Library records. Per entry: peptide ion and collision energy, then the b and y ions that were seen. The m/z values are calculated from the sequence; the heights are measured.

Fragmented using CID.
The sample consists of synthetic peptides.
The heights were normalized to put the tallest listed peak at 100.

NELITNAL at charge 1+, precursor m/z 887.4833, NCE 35
357.177	25	b3
418.230	6	y4
470.261	22	b4
531.314	8	y5
571.309	10	b5
644.398	7	y6
685.352	11	b6
756.389	100	b7
773.440	3	y7

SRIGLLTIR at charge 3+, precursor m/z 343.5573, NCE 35
175.119	4	y1
195.129	16	y3²⁺
244.140	2	b2
251.671	29	y4²⁺
264.169	19	b5²⁺
288.203	15	y2
308.213	3	y5²⁺
320.711	59	b6²⁺
357.224	5	b3
371.235	15	b7²⁺
389.251	100	y3
393.266	1	y7²⁺
414.246	11	b4
427.777	2	b8²⁺
502.335	19	y4
527.330	40	b5
640.414	10	b6

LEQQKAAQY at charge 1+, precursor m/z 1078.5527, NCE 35
371.193	4	b3
499.251	19	b4
580.309	19	y5
627.346	20	b5
698.383	57	b6
708.367	6	y6
769.420	67	b7
836.426	12	y7
897.479	100	b8
965.469	1	y8

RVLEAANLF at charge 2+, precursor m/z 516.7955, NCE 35
166.086	9	y1
279.170	5	y2
369.261	3	b3
377.714	10	b7²⁺
393.213	3	y3
434.256	100	b8²⁺
464.250	2	y4
498.303	6	b4
535.287	1	y5
569.341	4	b5
640.378	7	b6
664.330	1	y6
754.421	27	b7
867.505	27	b8